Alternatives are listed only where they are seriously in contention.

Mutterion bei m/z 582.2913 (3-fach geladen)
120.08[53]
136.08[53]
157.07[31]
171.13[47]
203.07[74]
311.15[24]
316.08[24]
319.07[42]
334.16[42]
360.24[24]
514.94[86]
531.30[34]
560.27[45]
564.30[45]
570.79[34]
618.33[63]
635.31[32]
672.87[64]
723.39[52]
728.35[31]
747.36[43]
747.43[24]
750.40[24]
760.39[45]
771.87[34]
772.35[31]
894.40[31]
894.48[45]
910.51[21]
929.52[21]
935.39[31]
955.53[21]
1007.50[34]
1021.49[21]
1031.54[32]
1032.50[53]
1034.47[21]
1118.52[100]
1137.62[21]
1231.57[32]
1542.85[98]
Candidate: SDPTLLSHFESVQER, probability 0.99
Modifications: none; Explained intensity: 50%; Backbone bonds with an ion: 10 of 14; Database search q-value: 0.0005; Precursor neutral mass: 1743.852 Da
Peak annotations: y9 1118.52, y13 1542.85, y13³⁺ 514.94, b2 203.07, y11²⁺ 672.87, y5 618.33, imm F 120.08, y12²⁺ 723.39, b10²⁺ 564.30, y6 747.36, y13²⁺ 771.87, y4 531.30, y8 1031.54, y10 1231.57, y7 894.40

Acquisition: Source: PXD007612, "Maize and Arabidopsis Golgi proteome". The study's record names Arabidopsis thaliana and Zea mays. Sucrose-gradient flotation centrifugation of membranes, optional free-flow electrophoresis fractionation, acetone precipitation, overnight trypsin digestion; nanoLC on C18 ChromXP trap and analytical columns (120 min) coupled to a TripleTOF 5600 plus. Enzyme used for proteolysis: trypsin. What were the spectra measured on? TripleTOF 5600.